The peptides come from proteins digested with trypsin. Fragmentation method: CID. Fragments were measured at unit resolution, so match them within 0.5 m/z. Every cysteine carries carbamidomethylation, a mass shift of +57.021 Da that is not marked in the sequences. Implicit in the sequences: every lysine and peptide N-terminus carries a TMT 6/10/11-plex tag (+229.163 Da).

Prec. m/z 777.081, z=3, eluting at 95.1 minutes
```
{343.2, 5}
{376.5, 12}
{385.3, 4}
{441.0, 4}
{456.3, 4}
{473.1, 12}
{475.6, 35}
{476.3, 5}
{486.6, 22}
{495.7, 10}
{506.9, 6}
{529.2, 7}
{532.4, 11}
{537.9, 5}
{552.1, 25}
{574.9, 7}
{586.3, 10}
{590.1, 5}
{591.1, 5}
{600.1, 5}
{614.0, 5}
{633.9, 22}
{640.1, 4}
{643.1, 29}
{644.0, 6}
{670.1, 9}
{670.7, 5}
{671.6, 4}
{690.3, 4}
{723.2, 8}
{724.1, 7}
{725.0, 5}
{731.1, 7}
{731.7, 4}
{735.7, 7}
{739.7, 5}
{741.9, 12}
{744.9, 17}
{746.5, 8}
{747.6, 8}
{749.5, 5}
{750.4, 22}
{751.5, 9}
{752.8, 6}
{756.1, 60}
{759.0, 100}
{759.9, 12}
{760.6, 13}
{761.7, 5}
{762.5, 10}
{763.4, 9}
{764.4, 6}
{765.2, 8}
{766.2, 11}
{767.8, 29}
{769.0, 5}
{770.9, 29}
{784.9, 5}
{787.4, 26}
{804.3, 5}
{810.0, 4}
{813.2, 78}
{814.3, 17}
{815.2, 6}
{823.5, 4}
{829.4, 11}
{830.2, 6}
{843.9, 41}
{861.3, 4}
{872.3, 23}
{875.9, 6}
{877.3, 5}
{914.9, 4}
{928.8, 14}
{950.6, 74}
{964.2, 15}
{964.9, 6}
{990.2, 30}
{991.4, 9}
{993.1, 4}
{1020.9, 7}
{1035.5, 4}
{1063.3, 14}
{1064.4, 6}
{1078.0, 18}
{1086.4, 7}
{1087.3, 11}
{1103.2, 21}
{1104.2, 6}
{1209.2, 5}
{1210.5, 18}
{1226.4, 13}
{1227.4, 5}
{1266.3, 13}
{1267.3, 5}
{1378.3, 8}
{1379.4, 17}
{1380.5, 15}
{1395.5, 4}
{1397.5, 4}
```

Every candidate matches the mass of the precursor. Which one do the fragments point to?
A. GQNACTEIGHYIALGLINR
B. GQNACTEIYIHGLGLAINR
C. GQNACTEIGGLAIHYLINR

GQNACTEIYIHGLGLAINR, choice B.

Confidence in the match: 0.99
Matched peaks: 759.0 = b11++ | 813.2 = y8 | 756.1 = y7 | 843.9 = b13++ | 475.6 = y9++ | 990.2 = b7 | 643.1 = y6 | 770.9 = precursor-H2O+++ | 787.4 = b12++ | 872.3 = b14++ | 633.9 = b9++ | 1103.2 = b8 | 1078.0 = b18++ | 1379.4 = b10 | 814.3 = y8 isotope | 1380.5 = b10 isotope | 964.2 = b16++ | 928.8 = b15++ | 1063.3 = y10 | 1226.4 = y11 | 1266.3 = b9 | 473.1 = y4 | 532.4 = y10++ | 495.7 = b7++ | 586.3 = y5 | 991.4 = b7 isotope | 670.1 = y12++ | 1020.9 = b17++ | 1064.4 = y10 isotope | 1104.2 = b8 isotope | 644.0 = y6 isotope | 1227.4 = y11 isotope | 600.1 = b4 | 1267.3 = b9 isotope | 861.3 = b6 | 690.3 = b10++